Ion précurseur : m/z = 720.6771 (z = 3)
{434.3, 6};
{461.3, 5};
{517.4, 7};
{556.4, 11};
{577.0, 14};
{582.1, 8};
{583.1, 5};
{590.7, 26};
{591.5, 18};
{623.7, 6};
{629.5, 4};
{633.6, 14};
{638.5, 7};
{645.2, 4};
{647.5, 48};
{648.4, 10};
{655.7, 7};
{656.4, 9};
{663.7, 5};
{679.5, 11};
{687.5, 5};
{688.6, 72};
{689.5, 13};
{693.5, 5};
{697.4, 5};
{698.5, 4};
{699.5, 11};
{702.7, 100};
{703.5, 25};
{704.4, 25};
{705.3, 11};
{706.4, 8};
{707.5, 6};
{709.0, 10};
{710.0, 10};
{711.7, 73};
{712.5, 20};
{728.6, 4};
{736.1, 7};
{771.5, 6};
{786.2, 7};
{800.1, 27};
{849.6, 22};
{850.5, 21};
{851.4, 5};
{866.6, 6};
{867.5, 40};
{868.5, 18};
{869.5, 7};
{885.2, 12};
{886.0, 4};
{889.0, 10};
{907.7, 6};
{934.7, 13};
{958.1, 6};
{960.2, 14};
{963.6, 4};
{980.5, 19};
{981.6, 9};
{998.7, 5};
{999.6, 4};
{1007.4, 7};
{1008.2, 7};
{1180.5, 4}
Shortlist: {"LQKEEEM(+15.99)EFLYNENTVK": 0.99}
Modifications: oxidation on M7 | Formula: C94H146N22O34S | Monoisotopic mass: 2159.0093 Da | Mass error: +0.1 ppm | Explained intensity: 32% | Bond coverage: 10 of 16 | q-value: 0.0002 | Precursor neutral mass: 2159.009 Da | Order not fixed by the main ion series: L1-Q2, K3-E6, M7-E8, Y11-N12
Labelled peaks:
434.3,y7^2
461.3,y4
517.4,b8^2
647.5,b10^2
702.7,y11^2
786.2,b12^2
867.5,y7
868.5,y7 iso1
907.7,b14^2
958.1,b15^2
960.2,y15^2
980.5,y8
981.6,y8 iso1
1007.4,b16^2
1180.5,b9

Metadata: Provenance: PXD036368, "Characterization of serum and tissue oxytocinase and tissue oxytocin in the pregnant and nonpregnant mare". organism=Equus caballus. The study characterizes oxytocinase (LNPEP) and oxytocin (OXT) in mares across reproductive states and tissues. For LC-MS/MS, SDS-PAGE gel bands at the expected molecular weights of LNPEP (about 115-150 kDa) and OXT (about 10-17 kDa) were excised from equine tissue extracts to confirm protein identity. The sample was digested using trypsin. The mass spectrometer used for acquisition was Orbitrap Fusion. Expect fragment mass errors of up to 0.5 m/z.